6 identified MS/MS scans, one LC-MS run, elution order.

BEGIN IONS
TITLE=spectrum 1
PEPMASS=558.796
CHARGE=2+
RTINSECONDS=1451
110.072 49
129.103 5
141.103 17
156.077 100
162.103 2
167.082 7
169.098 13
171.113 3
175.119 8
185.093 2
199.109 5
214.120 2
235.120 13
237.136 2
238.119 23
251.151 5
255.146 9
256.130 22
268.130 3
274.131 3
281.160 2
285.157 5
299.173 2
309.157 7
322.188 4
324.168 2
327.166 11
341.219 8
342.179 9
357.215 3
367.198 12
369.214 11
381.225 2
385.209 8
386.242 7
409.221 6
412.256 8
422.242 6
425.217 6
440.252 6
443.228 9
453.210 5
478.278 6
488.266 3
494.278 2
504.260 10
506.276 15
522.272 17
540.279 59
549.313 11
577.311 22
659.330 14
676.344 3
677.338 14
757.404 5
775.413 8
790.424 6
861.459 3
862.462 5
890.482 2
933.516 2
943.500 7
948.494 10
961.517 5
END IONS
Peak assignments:
imm. H	110.072
a2	141.103
y1	156.077
PS-H2O internal	167.082
b2	169.098
PT-CO internal	171.113
PS internal	185.093
PT internal	199.109
HP internal	235.120
y2-H2O	237.136
b3-H2O	238.119
LH internal	251.151
y2	255.146
b3	256.130
a4	299.173
b4-H2O	309.157
ALH internal	322.188
y3-H2O	324.168
b4	327.166
y3	342.179
PSAL internal	369.214
PTSV internal	385.209
SALH internal	409.221
a5	412.256
b5-H2O	422.242
y4-H2O	425.217
b5	440.252
y4	443.228
PSALH internal	506.276
y5-H2O	522.272
y5	540.279
a6	549.313
b6	577.311
y6-H2O	659.330
y6	677.338
b8-H2O	757.404
b8	775.413
y7	790.424
y8	861.459
a10	933.516
b10-H2O	943.500
y9	948.494
b10	961.517
Suggested sequence: APSALHPTSVH, 0.99
Formula: C49H77N15O15
Theoretical neutral mass: 1115.5724 Da
Protein match: Phospholipase B1, membrane-associated (PLB1, Q6P1J6)
Location: 721-731

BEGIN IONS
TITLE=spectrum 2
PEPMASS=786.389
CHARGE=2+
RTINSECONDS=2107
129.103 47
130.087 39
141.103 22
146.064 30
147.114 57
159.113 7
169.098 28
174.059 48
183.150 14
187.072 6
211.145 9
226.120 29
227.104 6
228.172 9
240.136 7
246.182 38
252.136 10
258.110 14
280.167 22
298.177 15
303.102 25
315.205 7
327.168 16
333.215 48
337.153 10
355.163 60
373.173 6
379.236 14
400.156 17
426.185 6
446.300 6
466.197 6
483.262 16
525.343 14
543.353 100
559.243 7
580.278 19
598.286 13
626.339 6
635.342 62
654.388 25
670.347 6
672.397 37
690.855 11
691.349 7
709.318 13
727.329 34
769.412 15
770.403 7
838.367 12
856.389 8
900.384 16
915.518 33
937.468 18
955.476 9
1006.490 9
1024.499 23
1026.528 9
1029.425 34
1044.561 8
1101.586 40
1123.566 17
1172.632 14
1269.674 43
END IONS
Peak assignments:
y1-H2O	129.103
y1-NH3	130.087
PA-CO internal	141.103
a1	146.064
y1	147.114
PA internal	169.098
b1	174.059
PL-CO internal	183.150
GE internal	187.072
PL internal	211.145
PAG internal	226.120
EP internal	227.104
y2-H2O	228.172
y2	246.182
AGE internal	258.110
PLS-H2O internal	280.167
PLS internal	298.177
b2	303.102
y3-H2O	315.205
y3	333.215
EPAG internal	355.163
EKD internal	373.173
b3	400.156
y4	446.300
PAGEK internal	483.262
y5-H2O	525.343
y5	543.353
PAGEKD internal	598.286
y12-H2O 2+	626.339
y12 2+	635.342
y6-H2O	654.388
y6	672.397
y13-H2O 2+	690.855
y13-NH3 2+	691.349
y7-H2O	769.412
y7-NH3	770.403
b8	900.384
y8	915.518
b9	1029.425
y9	1044.561
y10	1101.586
y11	1172.632
y12	1269.674
Suggested sequence: [Acetyl]-MEPAGEKDEPLSVK, 0.99
Formula: C67H110N16O25S
Theoretical neutral mass: 1570.7549 Da
Protein match: Phospholipase B1, membrane-associated (PLB1, Q6P1J6)
Location: 313-326

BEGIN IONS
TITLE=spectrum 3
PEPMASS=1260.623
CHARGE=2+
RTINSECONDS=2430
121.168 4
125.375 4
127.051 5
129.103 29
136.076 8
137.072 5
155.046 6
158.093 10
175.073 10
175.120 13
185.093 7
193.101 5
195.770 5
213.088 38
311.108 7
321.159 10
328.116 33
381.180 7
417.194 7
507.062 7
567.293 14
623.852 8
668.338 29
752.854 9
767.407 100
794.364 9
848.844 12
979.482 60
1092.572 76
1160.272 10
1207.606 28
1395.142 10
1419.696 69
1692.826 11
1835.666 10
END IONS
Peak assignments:
imm. Y	136.076
y1-NH3	158.093
a2	175.073
y1	175.120
PD-CO internal	185.093
PD internal	213.088
y2-NH3	321.159
PDD internal	328.116
b4	417.194
y4	567.293
y5	668.338
y6	767.407
y8	979.482
y9	1092.572
y10	1207.606
y12	1419.696
Suggested sequence: DSLTAGNGIGSKPDDLPDVTTQYR, 0.90
Formula: C106H170N30O41
Theoretical neutral mass: 2519.2140 Da
Protein match: Phospholipase B1, membrane-associated (PLB1, Q6P1J6)
Location: 746-769

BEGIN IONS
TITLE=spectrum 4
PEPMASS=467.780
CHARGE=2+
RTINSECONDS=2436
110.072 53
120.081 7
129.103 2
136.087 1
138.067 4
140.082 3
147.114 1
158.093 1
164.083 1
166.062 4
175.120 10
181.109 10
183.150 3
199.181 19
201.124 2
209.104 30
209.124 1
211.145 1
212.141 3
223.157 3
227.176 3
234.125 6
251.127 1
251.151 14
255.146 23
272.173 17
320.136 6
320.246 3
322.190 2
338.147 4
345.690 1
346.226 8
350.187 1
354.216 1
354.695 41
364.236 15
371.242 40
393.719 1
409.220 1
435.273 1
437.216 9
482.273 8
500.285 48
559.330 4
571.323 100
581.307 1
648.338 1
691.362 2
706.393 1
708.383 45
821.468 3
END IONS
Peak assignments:
imm. H	110.072
y1-NH3	158.093
y1	175.120
HA-CO internal	181.109
a2	199.181
HA internal	209.104
LH-CO internal	223.157
b2	227.176
LH internal	251.151
y2-NH3	255.146
y2	272.173
HAE-H2O internal	320.136
LHA internal	322.190
HAE internal	338.147
y6-H2O 2+	345.690
b3-H2O	346.226
y3-NH3	354.216
y6 2+	354.695
b3	364.236
y3	371.242
b4	435.273
HAEV internal	437.216
y4-H2O	482.273
y4	500.285
y5	571.323
y6-NH3	691.362
y6	708.383
y7	821.468
Suggested sequence: ILHAEVPR, 0.99
Formula: C42H71N13O11
Theoretical neutral mass: 933.5396 Da
Protein match: Phospholipase B1, membrane-associated (PLB1, Q6P1J6)
Location: 540-547

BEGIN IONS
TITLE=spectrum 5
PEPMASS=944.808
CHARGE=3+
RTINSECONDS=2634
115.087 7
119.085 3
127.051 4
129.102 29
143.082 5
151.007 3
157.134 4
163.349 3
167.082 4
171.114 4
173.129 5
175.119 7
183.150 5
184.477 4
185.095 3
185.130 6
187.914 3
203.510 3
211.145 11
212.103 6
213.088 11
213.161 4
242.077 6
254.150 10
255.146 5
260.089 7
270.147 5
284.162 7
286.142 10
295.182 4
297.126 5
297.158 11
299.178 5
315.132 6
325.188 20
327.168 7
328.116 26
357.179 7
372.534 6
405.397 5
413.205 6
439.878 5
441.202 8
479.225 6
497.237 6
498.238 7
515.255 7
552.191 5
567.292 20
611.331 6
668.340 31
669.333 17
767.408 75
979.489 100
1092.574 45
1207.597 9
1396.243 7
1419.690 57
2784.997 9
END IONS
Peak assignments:
a2	115.087
b2	143.082
AL-CO internal	157.134
LG internal	171.114
y1	175.119
LP-CO internal	183.150
PD-CO internal	185.095
AL internal	185.130
LP internal	211.145
PD internal	213.088
GDS-H2O internal	242.077
GDS internal	260.089
LGD internal	286.142
PDD internal	328.116
ALGD internal	357.179
PDVT internal	413.205
PDDL internal	441.202
b6-H2O	497.237
y4	567.292
y5	668.340
y6	767.408
y8	979.489
y9	1092.574
y10	1207.597
y12	1419.690
Suggested sequence: AALGDSLTAGNGIGSKPDDLPDVTTQYR, 0.90
Formula: C120H194N34O45
Theoretical neutral mass: 2831.3937 Da
Protein match: Phospholipase B1, membrane-associated (PLB1, Q6P1J6)
Location: 742-769

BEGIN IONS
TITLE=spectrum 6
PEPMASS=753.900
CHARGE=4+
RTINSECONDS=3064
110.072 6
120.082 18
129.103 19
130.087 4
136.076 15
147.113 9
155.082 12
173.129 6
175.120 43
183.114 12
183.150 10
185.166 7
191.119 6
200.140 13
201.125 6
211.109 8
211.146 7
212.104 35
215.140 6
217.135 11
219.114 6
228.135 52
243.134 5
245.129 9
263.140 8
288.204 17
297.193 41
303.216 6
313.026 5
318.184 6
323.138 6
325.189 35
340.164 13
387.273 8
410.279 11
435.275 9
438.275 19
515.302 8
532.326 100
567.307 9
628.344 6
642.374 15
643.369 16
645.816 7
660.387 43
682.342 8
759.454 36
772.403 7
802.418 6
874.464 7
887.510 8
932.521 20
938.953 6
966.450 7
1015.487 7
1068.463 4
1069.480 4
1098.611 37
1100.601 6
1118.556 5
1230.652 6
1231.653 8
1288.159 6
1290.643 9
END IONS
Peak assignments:
imm. H	110.072
imm. F	120.082
y1	175.120
y2	288.204
VQP internal	325.189
PNQ internal	340.164
y3	435.275
y4-NH3	515.302
y4	532.326
y5	660.387
y6	759.454
y7	887.510
y9	1098.611
Suggested sequence: [Carbamyl]-KTTRHKFENKINITC[Carbamidomethyl]PNQVQPFLR, 0.90
Formula: C132H214N42O37S
Theoretical neutral mass: 3011.5876 Da
Protein match: Phospholipase B1, membrane-associated (PLB1, Q6P1J6)
Location: 679-702

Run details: Sample species: Homo sapiens. Precursors were fragmented using HCD.